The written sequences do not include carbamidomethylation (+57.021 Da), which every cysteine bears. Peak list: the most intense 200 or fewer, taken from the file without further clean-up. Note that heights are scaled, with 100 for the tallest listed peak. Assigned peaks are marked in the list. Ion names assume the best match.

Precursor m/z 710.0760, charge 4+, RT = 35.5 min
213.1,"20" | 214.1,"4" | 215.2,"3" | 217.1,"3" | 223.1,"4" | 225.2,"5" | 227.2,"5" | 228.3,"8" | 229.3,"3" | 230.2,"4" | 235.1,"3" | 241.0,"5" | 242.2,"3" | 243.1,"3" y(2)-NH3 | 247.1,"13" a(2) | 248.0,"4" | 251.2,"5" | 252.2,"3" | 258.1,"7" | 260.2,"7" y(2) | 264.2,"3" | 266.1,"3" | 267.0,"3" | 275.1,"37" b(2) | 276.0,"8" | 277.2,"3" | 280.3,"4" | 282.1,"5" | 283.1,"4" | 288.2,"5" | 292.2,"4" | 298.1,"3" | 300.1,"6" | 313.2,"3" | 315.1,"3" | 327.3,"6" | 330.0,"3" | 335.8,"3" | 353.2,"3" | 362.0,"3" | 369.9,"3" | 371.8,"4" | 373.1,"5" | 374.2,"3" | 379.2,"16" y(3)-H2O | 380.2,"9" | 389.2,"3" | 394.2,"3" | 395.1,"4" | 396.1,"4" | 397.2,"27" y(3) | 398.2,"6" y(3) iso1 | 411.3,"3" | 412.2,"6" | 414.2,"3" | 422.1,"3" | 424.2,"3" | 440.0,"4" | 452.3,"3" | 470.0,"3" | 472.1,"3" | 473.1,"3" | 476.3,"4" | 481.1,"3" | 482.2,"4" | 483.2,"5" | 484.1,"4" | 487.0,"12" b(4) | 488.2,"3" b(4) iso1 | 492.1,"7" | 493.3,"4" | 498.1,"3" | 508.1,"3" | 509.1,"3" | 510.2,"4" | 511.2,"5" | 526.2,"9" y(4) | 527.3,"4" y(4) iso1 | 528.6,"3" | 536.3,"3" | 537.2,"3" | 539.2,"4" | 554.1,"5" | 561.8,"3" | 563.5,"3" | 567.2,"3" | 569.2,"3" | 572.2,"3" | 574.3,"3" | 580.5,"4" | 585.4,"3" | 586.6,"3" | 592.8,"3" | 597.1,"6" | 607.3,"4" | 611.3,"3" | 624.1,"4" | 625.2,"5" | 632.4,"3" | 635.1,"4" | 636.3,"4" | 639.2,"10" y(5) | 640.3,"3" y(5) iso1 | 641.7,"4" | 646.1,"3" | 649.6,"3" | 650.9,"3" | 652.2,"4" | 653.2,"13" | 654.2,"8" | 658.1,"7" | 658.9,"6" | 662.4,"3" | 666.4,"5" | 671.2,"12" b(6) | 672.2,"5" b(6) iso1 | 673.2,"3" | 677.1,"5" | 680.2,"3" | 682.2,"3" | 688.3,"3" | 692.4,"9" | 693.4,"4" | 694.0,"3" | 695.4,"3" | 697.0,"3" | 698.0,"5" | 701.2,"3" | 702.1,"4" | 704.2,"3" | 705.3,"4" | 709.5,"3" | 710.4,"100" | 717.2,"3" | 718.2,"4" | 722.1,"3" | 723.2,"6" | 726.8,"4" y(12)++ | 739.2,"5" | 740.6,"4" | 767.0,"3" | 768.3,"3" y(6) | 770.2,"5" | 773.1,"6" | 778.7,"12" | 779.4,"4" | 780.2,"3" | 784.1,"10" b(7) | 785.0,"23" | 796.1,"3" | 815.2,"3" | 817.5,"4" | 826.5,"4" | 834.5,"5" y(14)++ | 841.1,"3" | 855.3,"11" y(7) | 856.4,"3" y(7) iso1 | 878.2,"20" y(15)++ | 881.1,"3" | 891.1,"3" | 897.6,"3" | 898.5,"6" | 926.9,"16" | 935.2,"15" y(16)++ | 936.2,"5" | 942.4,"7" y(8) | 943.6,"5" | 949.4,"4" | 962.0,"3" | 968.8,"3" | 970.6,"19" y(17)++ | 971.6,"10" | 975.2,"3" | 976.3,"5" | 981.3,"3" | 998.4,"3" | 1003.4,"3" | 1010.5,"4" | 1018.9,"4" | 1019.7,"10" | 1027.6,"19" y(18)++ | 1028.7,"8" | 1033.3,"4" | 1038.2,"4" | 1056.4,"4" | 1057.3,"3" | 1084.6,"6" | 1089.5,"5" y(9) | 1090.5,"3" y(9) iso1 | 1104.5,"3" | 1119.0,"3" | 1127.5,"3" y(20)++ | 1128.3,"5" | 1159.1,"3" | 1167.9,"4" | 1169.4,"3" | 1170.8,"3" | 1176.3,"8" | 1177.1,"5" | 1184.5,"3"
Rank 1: NCPDPSLNANSQSHPEFSSELEHIK
Certainty: firm
Modified residues: only the fixed ones; Chemical formula: C119H181N35O44S; Calculated mass: 2836.2722 Da; Precursor error: +0.9 ppm; Bond coverage: 18 of 24; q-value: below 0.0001; Source protein: Putative phage-related protein YobO (yobO, O34433); Precursor neutral mass: 2836.275 Da; Order not fixed by the main ion series: N1-C2, P3-D4, Q12-S13, H14-E16, I24-K25

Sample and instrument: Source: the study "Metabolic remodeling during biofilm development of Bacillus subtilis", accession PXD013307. The sample derives from Bacillus subtilis subsp. subtilis NCIB 3610 = ATCC 6051 = DSM 10. Conditions of this sample: strain: NCIB 3610; material: pellicle biofilm cells; time: 32 h. Proteolytic enzyme: trypsin. The method of fragmentation was HCD. Fragments were measured at unit resolution, so match them within 0.5 m/z.